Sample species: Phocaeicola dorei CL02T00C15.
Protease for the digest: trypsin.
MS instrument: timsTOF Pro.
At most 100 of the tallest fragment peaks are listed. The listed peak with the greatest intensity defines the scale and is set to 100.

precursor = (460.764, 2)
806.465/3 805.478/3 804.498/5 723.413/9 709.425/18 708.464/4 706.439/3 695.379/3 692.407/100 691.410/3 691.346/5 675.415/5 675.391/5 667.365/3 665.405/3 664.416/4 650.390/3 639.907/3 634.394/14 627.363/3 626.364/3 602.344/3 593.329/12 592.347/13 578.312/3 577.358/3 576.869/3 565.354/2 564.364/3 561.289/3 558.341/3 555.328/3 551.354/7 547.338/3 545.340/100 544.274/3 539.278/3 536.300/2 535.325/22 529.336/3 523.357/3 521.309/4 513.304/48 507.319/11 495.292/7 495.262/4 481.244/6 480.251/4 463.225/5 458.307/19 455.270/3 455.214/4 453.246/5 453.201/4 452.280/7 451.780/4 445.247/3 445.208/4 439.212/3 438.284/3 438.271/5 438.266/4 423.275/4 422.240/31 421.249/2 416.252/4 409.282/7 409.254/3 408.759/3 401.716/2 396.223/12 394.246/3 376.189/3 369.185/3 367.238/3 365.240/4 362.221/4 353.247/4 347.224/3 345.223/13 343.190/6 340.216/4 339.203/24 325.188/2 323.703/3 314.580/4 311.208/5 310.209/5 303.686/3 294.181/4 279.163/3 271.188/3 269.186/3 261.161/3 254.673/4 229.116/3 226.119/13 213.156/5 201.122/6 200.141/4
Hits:
  IDFSLLGR (probable)
Modified residues: none | Formula: C42H69N11O12 | Bond coverage: 4 of 7 | Neutral mass: 919.513 Da | Stretches of unproven order: I1-D2, L6-R8
What each peak is: 345.223 = y3 | 458.307 = y4 | 545.340 = y5 | 692.407 = y6 | 229.116 = b2 | 376.189 = b3 | 463.225 = b4 | 675.391 = y6-NH3 | 445.208 = b4-H2O | 201.122 = a2